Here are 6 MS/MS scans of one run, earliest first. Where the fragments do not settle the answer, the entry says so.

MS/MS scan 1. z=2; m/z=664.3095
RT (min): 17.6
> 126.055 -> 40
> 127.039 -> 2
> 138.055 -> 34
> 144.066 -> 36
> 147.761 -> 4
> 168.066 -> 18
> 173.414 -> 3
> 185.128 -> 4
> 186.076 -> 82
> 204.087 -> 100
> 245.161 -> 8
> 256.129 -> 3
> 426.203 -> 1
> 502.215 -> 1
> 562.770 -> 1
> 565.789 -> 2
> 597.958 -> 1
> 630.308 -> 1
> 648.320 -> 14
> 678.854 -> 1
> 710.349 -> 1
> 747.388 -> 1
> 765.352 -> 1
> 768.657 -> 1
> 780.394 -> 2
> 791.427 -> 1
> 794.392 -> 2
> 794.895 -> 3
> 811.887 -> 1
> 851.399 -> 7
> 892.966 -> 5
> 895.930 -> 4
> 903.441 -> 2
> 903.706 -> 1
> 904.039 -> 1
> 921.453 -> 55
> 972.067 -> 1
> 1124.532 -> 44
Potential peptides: no peptide assigned

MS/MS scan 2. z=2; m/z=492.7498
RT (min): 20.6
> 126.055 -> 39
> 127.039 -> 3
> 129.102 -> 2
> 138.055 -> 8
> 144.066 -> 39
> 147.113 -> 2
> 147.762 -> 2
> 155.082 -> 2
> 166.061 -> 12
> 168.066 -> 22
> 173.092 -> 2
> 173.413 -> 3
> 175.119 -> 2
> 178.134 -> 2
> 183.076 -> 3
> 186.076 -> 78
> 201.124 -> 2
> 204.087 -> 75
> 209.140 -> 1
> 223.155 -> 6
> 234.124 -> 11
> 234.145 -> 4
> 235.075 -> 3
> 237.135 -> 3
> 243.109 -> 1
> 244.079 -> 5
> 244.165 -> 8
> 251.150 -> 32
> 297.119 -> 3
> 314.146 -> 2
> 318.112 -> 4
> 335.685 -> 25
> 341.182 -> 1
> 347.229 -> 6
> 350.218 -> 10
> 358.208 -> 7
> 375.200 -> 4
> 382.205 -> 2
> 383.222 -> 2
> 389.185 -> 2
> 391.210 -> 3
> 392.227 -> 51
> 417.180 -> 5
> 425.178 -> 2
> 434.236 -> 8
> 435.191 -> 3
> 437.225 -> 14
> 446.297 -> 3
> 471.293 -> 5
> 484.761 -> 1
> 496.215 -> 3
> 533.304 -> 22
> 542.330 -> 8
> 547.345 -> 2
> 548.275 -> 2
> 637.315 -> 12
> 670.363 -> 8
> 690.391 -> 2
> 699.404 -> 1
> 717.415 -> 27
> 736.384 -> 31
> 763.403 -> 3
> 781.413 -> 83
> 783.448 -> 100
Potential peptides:
1. M[Oxidation]STVLSK, carrying O-linked sugar of composition HexNAc1 (+203.079 Da) at an undetermined site, 90%
Matched peaks: 129.102: y1-H2O; 138.055: HexNAc fragment oxonium; 144.066: HexNAc fragment oxonium; 147.113: y1; 168.066: HexNAc-2H2O oxonium; 186.076: HexNAc-H2O oxonium; 201.124: int(TV); 204.087: HexNAc oxonium; 234.145: y2; 235.075: b2; 318.112: b3-H2O; 347.229: y3; 391.210: Y0++; 417.180: b4-H2O; 435.191: b4; 446.297: y4; 547.345: y5; 548.275: b5; 781.413: Y0

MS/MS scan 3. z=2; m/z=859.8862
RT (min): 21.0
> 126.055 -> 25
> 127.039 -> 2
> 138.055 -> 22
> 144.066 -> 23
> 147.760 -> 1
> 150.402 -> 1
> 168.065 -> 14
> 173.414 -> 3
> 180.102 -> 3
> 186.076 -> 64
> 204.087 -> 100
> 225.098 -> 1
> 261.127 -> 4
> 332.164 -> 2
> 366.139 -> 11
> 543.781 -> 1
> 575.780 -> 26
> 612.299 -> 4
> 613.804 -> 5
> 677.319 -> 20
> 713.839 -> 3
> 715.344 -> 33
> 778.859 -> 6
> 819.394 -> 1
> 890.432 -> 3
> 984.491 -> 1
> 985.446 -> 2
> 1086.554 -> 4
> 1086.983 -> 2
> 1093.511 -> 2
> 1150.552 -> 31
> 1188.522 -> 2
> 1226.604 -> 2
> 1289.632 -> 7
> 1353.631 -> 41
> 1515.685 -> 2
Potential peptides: no peptide assigned

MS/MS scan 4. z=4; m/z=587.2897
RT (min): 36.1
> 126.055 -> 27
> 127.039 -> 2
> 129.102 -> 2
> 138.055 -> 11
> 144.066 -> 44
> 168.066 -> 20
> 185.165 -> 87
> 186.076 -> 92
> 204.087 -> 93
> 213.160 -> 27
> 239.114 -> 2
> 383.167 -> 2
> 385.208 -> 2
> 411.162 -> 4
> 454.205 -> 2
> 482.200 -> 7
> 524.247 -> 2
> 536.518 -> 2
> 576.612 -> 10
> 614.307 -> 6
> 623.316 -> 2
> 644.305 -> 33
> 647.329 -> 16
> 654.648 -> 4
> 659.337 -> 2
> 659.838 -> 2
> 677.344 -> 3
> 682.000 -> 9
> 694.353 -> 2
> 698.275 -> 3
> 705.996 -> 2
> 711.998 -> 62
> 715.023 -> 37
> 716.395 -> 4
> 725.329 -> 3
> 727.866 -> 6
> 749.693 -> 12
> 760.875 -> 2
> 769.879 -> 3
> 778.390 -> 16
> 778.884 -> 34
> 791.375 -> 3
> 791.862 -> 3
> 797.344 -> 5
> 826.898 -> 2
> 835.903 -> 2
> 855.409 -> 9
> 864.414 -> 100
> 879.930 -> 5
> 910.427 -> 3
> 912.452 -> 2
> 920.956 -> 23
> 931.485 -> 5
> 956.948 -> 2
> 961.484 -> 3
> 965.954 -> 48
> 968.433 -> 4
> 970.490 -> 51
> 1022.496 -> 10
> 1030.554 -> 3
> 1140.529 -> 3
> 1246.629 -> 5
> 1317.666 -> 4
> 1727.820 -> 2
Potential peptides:
1. VIGDTHASEVSQKPNTEK with O-linked sugar of composition HexNAc2 (+406.159 Da); the site is not settled, 90%
Matched peaks: 129.102: y1-H2O; 138.055: HexNAc fragment oxonium; 144.066: HexNAc fragment oxonium; 168.066: HexNAc-2H2O oxonium; 185.165: a2; 186.076: HexNAc-H2O oxonium; 204.087: HexNAc oxonium; 213.160: b2; 239.114: int(TH); 385.208: b4; 411.162: int(GDTH); 536.518: Y1++++; 576.612: y16+++; 614.307: y17+++; 623.316: b6; 647.329: Y0+++; 659.337: y12++; 659.838: y12++ 13C; 694.353: b7; 715.023: Y1+++; 716.395: y6; 727.866: y13++; 769.879: y14-NH3++; 778.390: y14++; 826.898: y15-H2O++; 835.903: y15++; 855.409: y16-H2O++; 864.414: y16++; 910.427: b9; 912.452: y17-NH3++; 920.956: y17++; 931.485: y8; 970.490: Y0++; 1030.554: y9; 1246.629: y11; 1317.666: y12; 1727.820: y16

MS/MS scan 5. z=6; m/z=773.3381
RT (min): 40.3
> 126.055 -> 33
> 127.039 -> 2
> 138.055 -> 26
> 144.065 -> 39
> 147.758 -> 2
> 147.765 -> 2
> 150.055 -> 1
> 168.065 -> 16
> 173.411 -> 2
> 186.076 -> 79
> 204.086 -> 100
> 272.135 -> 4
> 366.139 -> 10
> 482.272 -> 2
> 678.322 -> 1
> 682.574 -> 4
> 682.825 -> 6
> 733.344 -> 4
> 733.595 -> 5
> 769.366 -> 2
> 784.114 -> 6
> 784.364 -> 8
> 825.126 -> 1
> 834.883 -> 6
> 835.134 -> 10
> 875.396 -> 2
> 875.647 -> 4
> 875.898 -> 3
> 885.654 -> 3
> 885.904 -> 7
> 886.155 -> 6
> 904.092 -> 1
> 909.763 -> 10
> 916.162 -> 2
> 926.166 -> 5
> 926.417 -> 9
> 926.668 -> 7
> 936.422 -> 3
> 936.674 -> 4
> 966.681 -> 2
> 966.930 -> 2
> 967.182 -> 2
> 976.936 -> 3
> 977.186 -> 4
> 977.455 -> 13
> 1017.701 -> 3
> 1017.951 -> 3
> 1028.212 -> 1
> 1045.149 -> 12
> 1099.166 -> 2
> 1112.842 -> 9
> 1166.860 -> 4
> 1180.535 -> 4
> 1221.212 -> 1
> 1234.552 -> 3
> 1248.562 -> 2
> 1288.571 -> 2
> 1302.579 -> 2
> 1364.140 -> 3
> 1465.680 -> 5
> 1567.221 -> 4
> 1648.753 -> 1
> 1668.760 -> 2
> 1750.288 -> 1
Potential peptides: unknown

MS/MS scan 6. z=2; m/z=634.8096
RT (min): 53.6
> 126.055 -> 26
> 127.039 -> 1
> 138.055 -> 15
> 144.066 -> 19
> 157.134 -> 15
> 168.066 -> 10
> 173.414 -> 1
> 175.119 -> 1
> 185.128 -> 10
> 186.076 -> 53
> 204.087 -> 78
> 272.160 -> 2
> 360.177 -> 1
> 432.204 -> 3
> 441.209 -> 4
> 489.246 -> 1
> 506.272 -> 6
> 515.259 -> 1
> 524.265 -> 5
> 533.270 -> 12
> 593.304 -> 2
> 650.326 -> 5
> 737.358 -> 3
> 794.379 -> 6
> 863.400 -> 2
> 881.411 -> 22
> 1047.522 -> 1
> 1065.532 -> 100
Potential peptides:
1. AISGSGSPFSR with O-linked sugar of composition HexNAc1 (+203.079 Da); the site is not settled, 90%
Matched peaks: 138.055: HexNAc fragment oxonium; 144.066: HexNAc fragment oxonium; 157.134: a2; 168.066: HexNAc-2H2O oxonium; 175.119: y1; 185.128: b2; 186.076: HexNAc-H2O oxonium; 204.087: HexNAc oxonium; 272.160: b3; 360.177: y7-H2O++; 432.204: y9-H2O++; 441.209: y9++; 489.246: y4-NH3; 506.272: y4; 533.270: Y0++; 593.304: y5; 650.326: y6; 737.358: y7; 794.379: y8; 863.400: y9-H2O; 881.411: y9; 1065.532: Y0

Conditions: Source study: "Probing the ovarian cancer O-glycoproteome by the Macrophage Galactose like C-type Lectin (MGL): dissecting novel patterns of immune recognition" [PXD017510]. Biological source: Homo sapiens. The study probes the ovarian cancer O-glycoproteome for Tn-carrying glycopeptides that bind the dendritic cell lectin MGL, using lectin weak affinity chromatography with MGL or VVA on glycoengineered ovarian cancer cells (COSMC knockout SimpleCells) and tumor tissues. These runs are VVA-enriched glycopeptides from total cell lysate or secretome of two ovarian cancer cell lines. Experimental condition: strain: OVCAR-3; material: total cell lysate; genotype: COSMC knockout (SimpleCell); medium: RPMI 1640 with 10% fetal calf serum; health: ovarian cancer; extract: VVA lectin weak affinity chromatography Tn-glycopeptide enrichment. Digestion protease: trypsin. Fragmentation: HCD; instrument: Orbitrap Fusion.